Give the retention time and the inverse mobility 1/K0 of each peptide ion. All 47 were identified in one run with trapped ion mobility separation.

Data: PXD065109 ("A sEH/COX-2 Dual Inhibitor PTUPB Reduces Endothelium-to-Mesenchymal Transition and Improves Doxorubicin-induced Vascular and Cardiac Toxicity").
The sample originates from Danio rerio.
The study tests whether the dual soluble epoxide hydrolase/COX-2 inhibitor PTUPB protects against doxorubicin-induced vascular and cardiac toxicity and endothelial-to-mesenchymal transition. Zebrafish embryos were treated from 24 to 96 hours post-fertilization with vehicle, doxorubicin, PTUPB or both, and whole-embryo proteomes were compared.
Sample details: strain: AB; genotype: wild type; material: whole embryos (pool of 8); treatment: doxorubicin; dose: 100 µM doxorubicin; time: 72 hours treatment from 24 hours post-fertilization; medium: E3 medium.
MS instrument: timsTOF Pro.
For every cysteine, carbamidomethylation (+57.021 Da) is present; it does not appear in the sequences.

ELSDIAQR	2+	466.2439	24.9	0.789
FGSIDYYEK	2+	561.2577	63.4	0.861
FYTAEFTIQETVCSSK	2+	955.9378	67.0	1.125
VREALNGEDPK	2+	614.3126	20.5	0.915
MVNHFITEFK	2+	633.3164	68.7	0.909
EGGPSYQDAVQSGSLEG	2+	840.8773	38.3	0.997
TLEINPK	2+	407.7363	26.5	0.773
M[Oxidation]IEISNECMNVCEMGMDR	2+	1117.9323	63.5	1.169
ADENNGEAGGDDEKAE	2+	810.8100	16.1	0.967
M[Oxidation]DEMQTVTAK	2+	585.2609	23.1	0.862
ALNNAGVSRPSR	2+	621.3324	20.4	0.906
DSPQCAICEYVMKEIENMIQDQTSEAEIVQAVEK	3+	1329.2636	68.7	1.117
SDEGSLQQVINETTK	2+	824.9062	61.6	1.008
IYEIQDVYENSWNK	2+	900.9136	67.0	1.065
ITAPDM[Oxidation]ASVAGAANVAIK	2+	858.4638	59.7	1.083
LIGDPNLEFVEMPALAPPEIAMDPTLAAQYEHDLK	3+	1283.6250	68.4	1.121
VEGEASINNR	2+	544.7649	20.3	0.851
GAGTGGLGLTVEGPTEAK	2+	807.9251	61.4	1.019
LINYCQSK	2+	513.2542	24.1	0.802
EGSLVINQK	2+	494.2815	25.8	0.811
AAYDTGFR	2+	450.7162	26.2	0.778
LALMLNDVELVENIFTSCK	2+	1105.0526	68.5	1.230
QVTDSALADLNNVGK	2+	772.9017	61.5	0.994
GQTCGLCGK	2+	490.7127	18.3	0.790
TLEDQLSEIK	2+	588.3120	63.1	0.900
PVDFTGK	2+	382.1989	24.1	0.727
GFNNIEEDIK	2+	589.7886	63.7	0.883
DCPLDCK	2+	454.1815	21.1	0.760
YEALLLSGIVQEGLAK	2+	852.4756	67.9	1.087
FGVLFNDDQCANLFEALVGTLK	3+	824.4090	69.1	0.991
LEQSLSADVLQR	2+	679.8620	64.1	0.950
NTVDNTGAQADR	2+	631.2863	17.5	0.866
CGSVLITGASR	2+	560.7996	59.8	0.821
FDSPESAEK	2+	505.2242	21.6	0.800
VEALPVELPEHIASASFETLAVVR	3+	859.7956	69.1	1.070
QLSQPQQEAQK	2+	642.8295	19.5	0.888
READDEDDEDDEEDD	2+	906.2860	17.1	0.980
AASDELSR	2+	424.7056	18.4	0.740
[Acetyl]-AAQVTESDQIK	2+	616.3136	34.7	0.907
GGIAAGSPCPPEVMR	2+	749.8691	59.8	0.956
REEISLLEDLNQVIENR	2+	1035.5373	69.1	1.144
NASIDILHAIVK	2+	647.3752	68.8	0.945
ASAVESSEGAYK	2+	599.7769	21.0	0.852
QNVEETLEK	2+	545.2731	24.9	0.830
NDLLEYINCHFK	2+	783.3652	68.8	1.048
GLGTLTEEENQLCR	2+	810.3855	63.3	1.022
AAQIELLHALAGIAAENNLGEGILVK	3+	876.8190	69.4	1.087